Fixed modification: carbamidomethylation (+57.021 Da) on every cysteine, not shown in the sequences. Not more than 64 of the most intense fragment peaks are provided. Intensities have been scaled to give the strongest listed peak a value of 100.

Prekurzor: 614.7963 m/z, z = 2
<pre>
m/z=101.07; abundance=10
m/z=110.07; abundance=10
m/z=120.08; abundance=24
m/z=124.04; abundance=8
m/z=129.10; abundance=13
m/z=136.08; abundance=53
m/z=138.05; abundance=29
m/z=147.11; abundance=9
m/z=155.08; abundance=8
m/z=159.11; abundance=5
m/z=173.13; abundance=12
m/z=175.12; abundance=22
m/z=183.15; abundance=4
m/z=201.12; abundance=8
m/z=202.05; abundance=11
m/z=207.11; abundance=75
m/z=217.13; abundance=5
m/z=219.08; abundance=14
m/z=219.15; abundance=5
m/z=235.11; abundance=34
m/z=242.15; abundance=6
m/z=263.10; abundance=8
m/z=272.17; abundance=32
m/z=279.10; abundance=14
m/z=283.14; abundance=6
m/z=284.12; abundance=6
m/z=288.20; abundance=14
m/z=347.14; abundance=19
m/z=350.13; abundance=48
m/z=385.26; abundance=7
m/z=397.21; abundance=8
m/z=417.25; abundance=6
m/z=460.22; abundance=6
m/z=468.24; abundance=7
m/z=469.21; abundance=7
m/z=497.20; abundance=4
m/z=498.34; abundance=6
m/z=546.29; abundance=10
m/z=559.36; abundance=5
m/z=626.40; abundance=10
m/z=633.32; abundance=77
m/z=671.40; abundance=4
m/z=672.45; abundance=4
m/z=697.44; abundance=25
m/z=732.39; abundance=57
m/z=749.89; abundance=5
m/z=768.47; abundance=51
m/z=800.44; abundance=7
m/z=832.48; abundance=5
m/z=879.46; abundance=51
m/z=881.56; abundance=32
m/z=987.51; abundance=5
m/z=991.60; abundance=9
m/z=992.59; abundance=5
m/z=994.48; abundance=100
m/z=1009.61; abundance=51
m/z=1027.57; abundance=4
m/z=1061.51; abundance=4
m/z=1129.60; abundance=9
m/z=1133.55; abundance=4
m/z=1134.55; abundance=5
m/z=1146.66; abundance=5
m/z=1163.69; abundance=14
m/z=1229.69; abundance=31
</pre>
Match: AYDFVSQ(deam)EIR
Reliability: very strong
Modified residues: deamidation on Q7
Calculated mass: 1227.5772 Da
Precursor mass error: +0.7 ppm
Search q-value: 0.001
From protein: Photosystem II D2 protein (psbD, Q3C1I4)
Position in protein: 296-305
Observed mass: 1227.578 Da
Fragment assignments:
<pre>
m/z=101.07; abundance=10; annotation=unassigned
m/z=110.07; abundance=10; annotation=unassigned
m/z=120.08; abundance=24; annotation=imm(F)
m/z=124.04; abundance=8; annotation=unassigned
m/z=129.10; abundance=13; annotation=unassigned
m/z=136.08; abundance=53; annotation=imm(Y)
m/z=138.05; abundance=29; annotation=unassigned
m/z=147.11; abundance=9; annotation=unassigned
m/z=155.08; abundance=8; annotation=unassigned
m/z=159.11; abundance=5; annotation=unassigned
m/z=173.13; abundance=12; annotation=unassigned
m/z=175.12; abundance=22; annotation=y1
m/z=183.15; abundance=4; annotation=unassigned
m/z=201.12; abundance=8; annotation=unassigned
m/z=202.05; abundance=11; annotation=unassigned
m/z=207.11; abundance=75; annotation=a2
m/z=217.13; abundance=5; annotation=unassigned
m/z=219.08; abundance=14; annotation=unassigned
m/z=219.15; abundance=5; annotation=unassigned
m/z=235.11; abundance=34; annotation=b2
m/z=242.15; abundance=6; annotation=unassigned
m/z=263.10; abundance=8; annotation=DF internal
m/z=272.17; abundance=32; annotation=unassigned
m/z=279.10; abundance=14; annotation=YD internal
m/z=283.14; abundance=6; annotation=unassigned
m/z=284.12; abundance=6; annotation=unassigned
m/z=288.20; abundance=14; annotation=y2
m/z=347.14; abundance=19; annotation=unassigned
m/z=350.13; abundance=48; annotation=b3
m/z=385.26; abundance=7; annotation=unassigned
m/z=397.21; abundance=8; annotation=unassigned
m/z=417.25; abundance=6; annotation=y3
m/z=460.22; abundance=6; annotation=unassigned
m/z=468.24; abundance=7; annotation=unassigned
m/z=469.21; abundance=7; annotation=a4
m/z=497.20; abundance=4; annotation=b4
m/z=498.34; abundance=6; annotation=unassigned
m/z=546.29; abundance=10; annotation=y4
m/z=559.36; abundance=5; annotation=unassigned
m/z=626.40; abundance=10; annotation=unassigned
m/z=633.32; abundance=77; annotation=y5
m/z=671.40; abundance=4; annotation=unassigned
m/z=672.45; abundance=4; annotation=unassigned
m/z=697.44; abundance=25; annotation=unassigned
m/z=732.39; abundance=57; annotation=y6
m/z=749.89; abundance=5; annotation=unassigned
m/z=768.47; abundance=51; annotation=unassigned
m/z=800.44; abundance=7; annotation=unassigned
m/z=832.48; abundance=5; annotation=unassigned
m/z=879.46; abundance=51; annotation=y7
m/z=881.56; abundance=32; annotation=unassigned
m/z=987.51; abundance=5; annotation=unassigned
m/z=991.60; abundance=9; annotation=unassigned
m/z=992.59; abundance=5; annotation=unassigned
m/z=994.48; abundance=100; annotation=y8
m/z=1009.61; abundance=51; annotation=unassigned
m/z=1027.57; abundance=4; annotation=unassigned
m/z=1061.51; abundance=4; annotation=unassigned
m/z=1129.60; abundance=9; annotation=unassigned
m/z=1133.55; abundance=4; annotation=unassigned
m/z=1134.55; abundance=5; annotation=unassigned
m/z=1146.66; abundance=5; annotation=unassigned
m/z=1163.69; abundance=14; annotation=unassigned
m/z=1229.69; abundance=31; annotation=unassigned
</pre>

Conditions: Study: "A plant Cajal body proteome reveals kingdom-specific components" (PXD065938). Biological source: Nicotiana benthamiana. Sample conditions: material: leaf nuclear fractions and isolated Cajal bodies; extract: fluorescence-activated sorted nuclei and particles, crosslink reversed; method: label-free, Orbitrap Exploris 480, top20 HCD; pooled peak list. enzyme=trypsin. Note that fragments of known charge are reported as if singly charged.